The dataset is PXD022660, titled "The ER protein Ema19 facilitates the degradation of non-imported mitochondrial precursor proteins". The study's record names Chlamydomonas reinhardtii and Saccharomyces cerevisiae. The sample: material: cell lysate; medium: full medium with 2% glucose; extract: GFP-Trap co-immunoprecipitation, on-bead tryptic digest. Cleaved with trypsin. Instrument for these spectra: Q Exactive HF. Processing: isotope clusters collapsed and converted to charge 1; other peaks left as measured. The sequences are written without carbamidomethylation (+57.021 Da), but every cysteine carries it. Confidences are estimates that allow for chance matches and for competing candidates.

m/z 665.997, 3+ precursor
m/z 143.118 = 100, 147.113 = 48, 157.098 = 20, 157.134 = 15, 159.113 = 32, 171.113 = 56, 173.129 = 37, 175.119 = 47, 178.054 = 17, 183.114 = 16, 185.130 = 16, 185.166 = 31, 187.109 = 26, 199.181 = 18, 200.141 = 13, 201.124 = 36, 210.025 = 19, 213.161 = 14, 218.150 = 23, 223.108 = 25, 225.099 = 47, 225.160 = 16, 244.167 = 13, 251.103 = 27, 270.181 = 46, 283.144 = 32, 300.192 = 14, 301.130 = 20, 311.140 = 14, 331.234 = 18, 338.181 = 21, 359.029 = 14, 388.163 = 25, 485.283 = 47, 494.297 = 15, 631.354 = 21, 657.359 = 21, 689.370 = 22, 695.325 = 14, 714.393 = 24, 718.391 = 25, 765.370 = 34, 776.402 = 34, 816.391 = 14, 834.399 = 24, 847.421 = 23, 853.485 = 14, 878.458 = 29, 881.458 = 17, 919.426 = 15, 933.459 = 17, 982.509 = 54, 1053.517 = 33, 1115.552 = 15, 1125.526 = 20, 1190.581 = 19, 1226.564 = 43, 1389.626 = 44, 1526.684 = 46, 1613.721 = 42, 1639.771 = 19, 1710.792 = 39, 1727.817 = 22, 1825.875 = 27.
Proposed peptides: {"GLVISHYTDEYSHYLAK": "99%"}
Modifications: none
Formula: C92H134N22O28
Source protein: Multifunctional protein URA2 (URA2, P07259)
Residues: 108-124
Neutral mass: 1994.969 Da
Order not fixed by the main ion series: G1-L2, D9-E10
Peak annotations:
m/z 143.118 = 100 a_2, 147.113 = 48 y_1, 157.098 = 20 none, 157.134 = 15 none, 159.113 = 32 none, 171.113 = 56 b_2, 173.129 = 37 none, 175.119 = 47 none, 178.054 = 17 none, 183.114 = 16 none, 185.130 = 16 none, 185.166 = 31 none, 187.109 = 26 none, 199.181 = 18 none, 200.141 = 13 y_2-H2O, 201.124 = 36 y_2-NH3, 210.025 = 19 none, 213.161 = 14 none, 218.150 = 23 y_2, 223.108 = 25 none, 225.099 = 47 none, 225.160 = 16 none, 244.167 = 13 none, 251.103 = 27 none, 270.181 = 46 b_3, 283.144 = 32 none, 300.192 = 14 int. VIS, 301.130 = 20 none, 311.140 = 14 none, 331.234 = 18 y_3, 338.181 = 21 int. ISH, 359.029 = 14 none, 388.163 = 25 int. SHY, 485.283 = 47 none, 494.297 = 15 y_4, 631.354 = 21 y_5, 657.359 = 21 none, 689.370 = 22 none, 695.325 = 14 y_11²⁺, 714.393 = 24 none, 718.391 = 25 y_6, 765.370 = 34 none, 776.402 = 34 none, 816.391 = 14 none, 834.399 = 24 none, 847.421 = 23 none, 853.485 = 14 none, 878.458 = 29 none, 881.458 = 17 y_7, 919.426 = 15 none, 933.459 = 17 none, 982.509 = 54 none, 1053.517 = 33 none, 1115.552 = 15 b_10, 1125.526 = 20 y_9, 1190.581 = 19 none, 1226.564 = 43 y_10, 1389.626 = 44 y_11, 1526.684 = 46 y_12, 1613.721 = 42 y_13, 1639.771 = 19 none, 1710.792 = 39 none, 1727.817 = 22 none, 1825.875 = 27 y_15.